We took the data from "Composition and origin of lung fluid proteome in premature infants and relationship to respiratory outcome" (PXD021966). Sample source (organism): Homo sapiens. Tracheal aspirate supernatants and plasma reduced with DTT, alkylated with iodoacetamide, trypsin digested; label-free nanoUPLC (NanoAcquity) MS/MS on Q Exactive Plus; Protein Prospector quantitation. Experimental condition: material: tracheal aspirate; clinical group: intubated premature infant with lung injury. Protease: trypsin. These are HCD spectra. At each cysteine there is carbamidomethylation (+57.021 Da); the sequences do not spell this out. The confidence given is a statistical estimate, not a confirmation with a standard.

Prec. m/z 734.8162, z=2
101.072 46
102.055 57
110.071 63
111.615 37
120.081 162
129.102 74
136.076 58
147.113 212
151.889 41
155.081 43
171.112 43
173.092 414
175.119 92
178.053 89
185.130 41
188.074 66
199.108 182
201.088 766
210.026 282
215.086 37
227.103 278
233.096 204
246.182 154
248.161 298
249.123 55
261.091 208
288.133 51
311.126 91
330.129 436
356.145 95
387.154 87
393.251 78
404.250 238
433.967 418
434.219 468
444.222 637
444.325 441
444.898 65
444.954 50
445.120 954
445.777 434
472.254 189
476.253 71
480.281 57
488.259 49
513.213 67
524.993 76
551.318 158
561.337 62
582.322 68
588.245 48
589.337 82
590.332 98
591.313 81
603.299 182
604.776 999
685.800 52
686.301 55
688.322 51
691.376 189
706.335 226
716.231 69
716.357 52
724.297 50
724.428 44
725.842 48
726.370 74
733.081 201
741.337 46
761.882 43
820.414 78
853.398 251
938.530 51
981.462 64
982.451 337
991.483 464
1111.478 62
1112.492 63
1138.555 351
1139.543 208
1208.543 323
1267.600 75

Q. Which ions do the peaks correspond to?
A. y1+ +R = 175.119; y5+ = 591.313; y6+ +D = 706.335; y7+ +F = 853.398; y8+ +E = 982.451; y9+ +E = 1111.478; y10+ +P = 1208.543; y10++ = 604.776; b2+ +ME = 261.091; y6-H2O+ = 688.322; a2+ = 233.096; int. EPE = 356.145; imm E = 102.055; imm F = 120.081

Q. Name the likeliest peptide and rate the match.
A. MEPEEFDSDTLR
P(correct): 0.99
Not ruled out: -

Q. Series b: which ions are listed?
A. b2.

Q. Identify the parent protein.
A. Protein disulfide-isomerase A4 (PDIA4, P13667), residues 488 to 499.

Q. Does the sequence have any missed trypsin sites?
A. It has none.